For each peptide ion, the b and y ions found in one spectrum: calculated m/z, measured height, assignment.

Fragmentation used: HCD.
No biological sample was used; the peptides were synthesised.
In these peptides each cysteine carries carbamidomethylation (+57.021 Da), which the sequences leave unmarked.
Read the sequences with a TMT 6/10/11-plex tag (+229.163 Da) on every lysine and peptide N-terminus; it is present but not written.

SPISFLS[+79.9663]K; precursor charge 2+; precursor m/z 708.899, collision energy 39
317.20|999 (b1); 376.28|470 (y1)
527.34|190 (b3); 614.37|220 (b4)
761.44|150 (b5); 874.52|80 (b6)

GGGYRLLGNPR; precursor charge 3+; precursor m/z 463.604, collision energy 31
175.12|230 (y1); 272.17|200 (y2)
278.66|50 (y5²⁺); 287.19|20 (b1)
335.21|20 (y6²⁺); 344.21|40 (b2)
360.70|629 (b5²⁺); 386.21|60 (y3)
401.23|290 (b3); 413.26|30 (y7²⁺)
417.25|70 (b6²⁺); 443.24|689 (y4)
473.79|90 (b7²⁺); 494.79|20 (y8²⁺)
502.30|180 (b8²⁺); 523.30|20 (y9²⁺)
551.81|50 (y10²⁺); 556.32|450 (y5)
559.32|999 (b9²⁺); 564.30|200 (b4)
607.85|170 (b10²⁺); 669.40|390 (y6)

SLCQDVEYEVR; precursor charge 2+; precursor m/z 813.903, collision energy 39
175.12|659 (y1); 274.19|999 (y2)
317.20|519 (b1); 403.23|50 (y3)
430.29|310 (b2); 566.29|360 (y4)
590.32|220 (b3); 695.34|70 (y5)
718.38|100 (b4); 794.40|529 (y6)
833.40|829 (b5); 909.43|70 (y7)
932.47|180 (b6); 1037.49|50 (y8)
1061.51|330 (b7); 1197.52|100 (y9)
1224.58|70 (b8); 1310.60|50 (y10)
1353.62|60 (b9)

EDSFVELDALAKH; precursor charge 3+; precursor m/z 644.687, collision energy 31
156.08|879 (y1); 257.17|180 (y2²⁺)
292.69|400 (y3²⁺); 349.23|320 (y4²⁺)
359.21|50 (b1); 384.75|500 (y5²⁺)
442.26|150 (y6²⁺); 474.24|180 (b2)
498.81|140 (y7²⁺); 513.33|719 (y2)
561.27|190 (b3); 563.33|60 (y8²⁺)
584.37|999 (y3); 612.86|40 (y9²⁺)
697.46|440 (y4); 708.34|919 (b4)
729.91|30 (y11²⁺); 768.49|230 (y5)
787.42|20 (y12²⁺); 807.41|779 (b5)
883.52|290 (y6); 888.99|619 (b12²⁺)
936.45|789 (b6); 996.60|90 (y7)
1049.54|70 (b7); 1125.65|40 (y8)
1164.56|240 (b8); 1235.60|150 (b9)
1348.68|20 (b10); 1419.72|20 (b11)